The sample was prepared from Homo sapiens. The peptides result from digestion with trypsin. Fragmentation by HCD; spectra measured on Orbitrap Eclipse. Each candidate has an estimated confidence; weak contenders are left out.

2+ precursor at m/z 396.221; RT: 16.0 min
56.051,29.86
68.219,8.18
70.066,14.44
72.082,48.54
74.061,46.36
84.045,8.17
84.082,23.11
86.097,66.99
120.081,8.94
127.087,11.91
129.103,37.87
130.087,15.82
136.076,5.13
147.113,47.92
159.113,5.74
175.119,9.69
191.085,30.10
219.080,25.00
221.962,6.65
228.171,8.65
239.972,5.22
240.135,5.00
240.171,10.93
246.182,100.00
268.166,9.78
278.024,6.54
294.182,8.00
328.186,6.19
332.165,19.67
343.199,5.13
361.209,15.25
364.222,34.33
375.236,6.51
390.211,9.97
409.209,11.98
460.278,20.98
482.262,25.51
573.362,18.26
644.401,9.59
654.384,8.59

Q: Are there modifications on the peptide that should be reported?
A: Yes, namely oxidation on M1.

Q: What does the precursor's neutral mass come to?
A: 790.427 Da, calculated as (m/z − 1.00728) × 2.

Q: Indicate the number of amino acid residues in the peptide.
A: Peptide length = 7 residues.

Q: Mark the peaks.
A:
* 147.113 = y1
* 246.182 = y2
* 361.209 = y3
* 460.278 = y4
* 573.362 = y5
* 644.401 = y6
* 219.080 = b2
* 332.165 = b3
* 129.103 = y1-H2O
* 130.087 = y1-NH3
* 228.171 = y2-H2O
* 343.199 = y3-H2O
* 268.166 = b3-CH4SO
* 482.262 = b5-CH4SO
* 191.085 = a2
* 364.222 = precursor-CH4SO++
* 328.186 = internal-IVD
* 72.082 = imm(V)
* 84.082 = imm(K-NH3)
* 86.097 = imm(L/I)

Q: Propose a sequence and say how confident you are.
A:
1. M(ox)AIVDVK - almost certain, 99%

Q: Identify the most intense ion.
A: mz=246.182; ion=y2; description=the last 2 residues (VK), charge 1+

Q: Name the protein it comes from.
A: Alpha-2-macroglobulin (A2M, P01023), residues 1378 to 1384 (shared; other genes: 1).

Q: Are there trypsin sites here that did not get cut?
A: None present.